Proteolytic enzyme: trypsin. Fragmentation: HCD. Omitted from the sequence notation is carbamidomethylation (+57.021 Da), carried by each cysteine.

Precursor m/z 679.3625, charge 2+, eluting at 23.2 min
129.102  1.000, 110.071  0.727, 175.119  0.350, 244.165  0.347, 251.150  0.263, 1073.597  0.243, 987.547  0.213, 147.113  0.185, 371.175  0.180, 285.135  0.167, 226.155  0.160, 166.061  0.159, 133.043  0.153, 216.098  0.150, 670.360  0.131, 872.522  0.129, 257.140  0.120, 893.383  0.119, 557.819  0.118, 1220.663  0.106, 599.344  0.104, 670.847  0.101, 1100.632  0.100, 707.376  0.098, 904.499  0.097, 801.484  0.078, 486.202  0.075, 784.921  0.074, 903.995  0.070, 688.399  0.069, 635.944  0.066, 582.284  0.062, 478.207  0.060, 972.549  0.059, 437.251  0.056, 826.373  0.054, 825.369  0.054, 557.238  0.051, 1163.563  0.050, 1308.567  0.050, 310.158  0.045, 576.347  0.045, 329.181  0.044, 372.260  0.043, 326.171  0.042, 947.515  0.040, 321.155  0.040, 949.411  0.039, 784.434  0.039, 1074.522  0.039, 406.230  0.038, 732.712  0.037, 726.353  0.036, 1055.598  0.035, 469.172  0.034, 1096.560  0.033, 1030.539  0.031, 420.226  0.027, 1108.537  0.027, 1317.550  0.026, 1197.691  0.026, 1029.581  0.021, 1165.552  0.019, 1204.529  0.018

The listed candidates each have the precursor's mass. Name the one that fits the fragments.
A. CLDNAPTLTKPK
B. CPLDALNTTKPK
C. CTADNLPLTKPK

It's B: CPLDALNTTKPK.

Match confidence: 99%
Marked peaks: 147.113 y1, 244.165 y2, 372.260 y3, 688.399 y6, 801.484 y7, 872.522 y8, 987.547 y9, 1100.632 y10, 1197.691 y11, 599.344 y11++, 371.175 b3, 486.202 b4, 557.238 b5, 129.102 y1-H2O, 226.155 y2-H2O, 133.043 a1, 670.360 prec-H2O++, 670.847 prec-NH3++, 326.171 int. PLD, 329.181 int. LNT